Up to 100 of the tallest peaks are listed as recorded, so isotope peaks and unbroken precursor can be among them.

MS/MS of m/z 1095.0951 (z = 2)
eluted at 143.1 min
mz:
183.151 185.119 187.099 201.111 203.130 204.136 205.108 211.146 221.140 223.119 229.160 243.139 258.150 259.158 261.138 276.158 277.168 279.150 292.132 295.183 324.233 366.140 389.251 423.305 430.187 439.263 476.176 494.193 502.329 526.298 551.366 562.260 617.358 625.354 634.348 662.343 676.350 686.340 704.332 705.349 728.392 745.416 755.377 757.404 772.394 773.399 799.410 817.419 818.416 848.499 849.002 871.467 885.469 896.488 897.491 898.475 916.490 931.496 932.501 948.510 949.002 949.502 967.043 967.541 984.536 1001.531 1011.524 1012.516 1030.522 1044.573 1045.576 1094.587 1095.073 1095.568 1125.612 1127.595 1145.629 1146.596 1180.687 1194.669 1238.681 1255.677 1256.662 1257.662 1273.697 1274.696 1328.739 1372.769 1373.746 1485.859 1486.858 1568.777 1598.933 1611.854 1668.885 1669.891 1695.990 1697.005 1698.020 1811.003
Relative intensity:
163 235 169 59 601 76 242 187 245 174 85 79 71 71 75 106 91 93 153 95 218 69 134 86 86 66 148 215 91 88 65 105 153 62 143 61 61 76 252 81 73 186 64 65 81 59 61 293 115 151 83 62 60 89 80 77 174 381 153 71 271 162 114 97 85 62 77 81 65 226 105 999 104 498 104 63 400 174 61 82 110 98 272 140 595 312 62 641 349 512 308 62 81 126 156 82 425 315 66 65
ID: AGYSDPILVQTLWQDIIEK (high, 99%)
Intensity explained: 50%
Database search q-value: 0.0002
Species: Homo sapiens
Neutral mass: 2188.176 Da
Peptide ends: one end was not made by the enzyme
Peak identities:
- 276.158: y2+
- 502.329: y4+
- 617.358: y5+
- 745.416: y6+
- 931.496: y7+
- 1044.573: y8+
- 1145.629: y9+
- 1273.697: y10+
- 1372.769: y11+
- 1485.859: y12+
- 1598.933: y13+
- 1695.990: y14+
- 848.499: y14++
- 1811.003: y15+
- 292.132: b3+
- 494.193: b5+
- 704.332: b7+
- 817.419: b8+
- 916.490: b9+
- 258.150: y2-H2O+
- 728.392: y6-NH3+
- 1255.677: y10-H2O+
- 1256.662: y10-NH3+
- 799.410: b8-H2O+
- 898.475: b9-H2O+
- 1127.595: b11-H2O+
- 183.151: internal PI-CO
- 211.146: internal PI
- 243.139: internal IE
- 324.233: internal PIL
- 439.263: internal DPIL
- 818.416: b8+ isotope
- 849.002: y14++ isotope
- 932.501: y7+ isotope
- 1045.576: y8+ isotope
- 1257.662: y10-NH3+ isotope
- 1274.696: y10+ isotope
- 1486.858: y12+ isotope
- 1697.005: y14+ isotope
- 1698.020: y14+ 2nd isotope

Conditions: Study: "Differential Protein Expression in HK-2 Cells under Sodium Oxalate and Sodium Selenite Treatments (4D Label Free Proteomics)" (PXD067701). Species: Homo sapiens. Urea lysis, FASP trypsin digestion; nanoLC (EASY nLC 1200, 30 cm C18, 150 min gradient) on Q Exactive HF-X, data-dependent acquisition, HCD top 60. Sample conditions: strain: HK-2; material: cells. The proteins underwent trypsin digestion. The data were collected using HCD fragmentation.